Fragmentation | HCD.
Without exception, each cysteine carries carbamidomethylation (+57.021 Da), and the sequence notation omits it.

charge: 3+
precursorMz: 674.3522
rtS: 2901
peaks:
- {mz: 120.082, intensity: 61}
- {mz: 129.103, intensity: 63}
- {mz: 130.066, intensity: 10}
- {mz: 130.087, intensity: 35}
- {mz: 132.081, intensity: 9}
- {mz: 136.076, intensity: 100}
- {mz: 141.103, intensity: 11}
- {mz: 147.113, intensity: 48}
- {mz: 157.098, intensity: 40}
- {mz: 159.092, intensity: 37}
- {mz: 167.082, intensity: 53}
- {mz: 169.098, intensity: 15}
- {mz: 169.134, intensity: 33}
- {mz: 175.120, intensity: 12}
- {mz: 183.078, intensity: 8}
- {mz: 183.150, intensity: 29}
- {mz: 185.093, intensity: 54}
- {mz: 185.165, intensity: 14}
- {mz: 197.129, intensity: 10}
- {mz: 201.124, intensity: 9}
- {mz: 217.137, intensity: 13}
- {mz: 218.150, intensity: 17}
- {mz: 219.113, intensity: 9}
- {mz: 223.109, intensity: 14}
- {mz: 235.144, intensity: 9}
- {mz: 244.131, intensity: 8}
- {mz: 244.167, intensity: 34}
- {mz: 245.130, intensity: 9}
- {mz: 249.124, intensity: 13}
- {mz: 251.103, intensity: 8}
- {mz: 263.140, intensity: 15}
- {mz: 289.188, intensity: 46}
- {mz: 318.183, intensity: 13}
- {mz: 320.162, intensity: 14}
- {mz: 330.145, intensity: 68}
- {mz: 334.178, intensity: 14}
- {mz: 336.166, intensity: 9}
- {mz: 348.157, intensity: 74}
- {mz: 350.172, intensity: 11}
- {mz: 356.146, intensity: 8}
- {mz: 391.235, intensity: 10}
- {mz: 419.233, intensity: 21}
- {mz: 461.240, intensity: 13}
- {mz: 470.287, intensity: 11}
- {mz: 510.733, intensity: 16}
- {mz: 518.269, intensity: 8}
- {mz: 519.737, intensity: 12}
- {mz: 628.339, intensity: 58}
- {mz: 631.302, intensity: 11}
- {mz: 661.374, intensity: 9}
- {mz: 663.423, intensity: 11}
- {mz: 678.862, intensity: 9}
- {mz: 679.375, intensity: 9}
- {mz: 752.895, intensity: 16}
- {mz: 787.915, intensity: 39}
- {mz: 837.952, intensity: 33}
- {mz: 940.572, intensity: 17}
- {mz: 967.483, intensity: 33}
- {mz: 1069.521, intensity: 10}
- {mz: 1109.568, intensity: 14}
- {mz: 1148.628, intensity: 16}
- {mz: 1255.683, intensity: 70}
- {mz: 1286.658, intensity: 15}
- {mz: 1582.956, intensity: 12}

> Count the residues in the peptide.
Length: 19 residues.

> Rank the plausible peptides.
PSYVAFTPEGERLIGDAAK
Probability: 0.99

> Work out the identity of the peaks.
120.082 = immonium F, 129.103 = y1-H2O, 130.087 = y1-NH3, 136.076 = immonium Y, 147.113 = y1, 157.098 = a2, 167.082 = b2-H2O, 185.093 = b2, 201.124 = y2-NH3, 218.150 = y2, 219.113 = AF internal, 223.109 = SY-CO internal, 235.144 = YV-CO internal, 249.124 = FT internal, 251.103 = SY internal, 263.140 = YV internal, 289.188 = y3, 318.183 = VAF internal, 320.162 = a3, 330.145 = b3-H2O, 334.178 = YVA internal, 348.157 = b3, 350.172 = SYV internal, 419.233 = VAFT internal, 461.240 = y5, 518.269 = b5, 628.339 = y12^2+, 678.862 = y13^2+, 787.915 = y15^2+

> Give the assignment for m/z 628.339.
Assignment for m/z 628.339: y12^2+, i.e. the last 12 residues (PEGERLIGDAAK), charge 2+.

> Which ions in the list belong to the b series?
b2, b3 and b5.

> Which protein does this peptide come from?
Endoplasmic reticulum chaperone BiP (HSPA5, P11021), residues 63 to 81.